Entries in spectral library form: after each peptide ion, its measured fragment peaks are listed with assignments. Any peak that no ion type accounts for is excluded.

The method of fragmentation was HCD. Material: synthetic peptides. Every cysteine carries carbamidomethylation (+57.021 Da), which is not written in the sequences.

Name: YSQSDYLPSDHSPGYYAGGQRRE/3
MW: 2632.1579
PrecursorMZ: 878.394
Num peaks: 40
101.071 32 Q immonium
136.076 48 Y immonium
216.098 21 int SQ
223.108 25 a2
251.103 32 b2
331.125 11 int QSD
361.151 44 b3-18
379.162 26 b3
418.158 11 int SQSD
448.183 13 b4-18
466.194 28 b4
468.737 14 y8^2
479.215 15 int SDYL
563.211 35 b5-18
581.220 73 b5
627.305 78 y11^2
670.820 51 y12^2
716.292 10 a6
726.274 26 b6-18
739.351 170 y13^2
744.285 45 b6
752.345 24 y20^3
795.029 121 y21^3
796.867 18 y14^2
797.364 21 y14^2 isotope
824.039 103 y22^3
829.375 38 a7
839.361 43 b7-18
857.368 101 b7
872.391 204 parent-18^3
872.724 378 parent-17^3
888.906 999 y16^2
945.449 184 y17^2
1026.981 178 y18^2
1084.495 99 y19^2
1119.494 16 y20-17^2
1128.010 192 y20^2
1192.033 33 y21^2
1235.558 27 y22^2
1380.573 16 b12
Posterior probability: 99%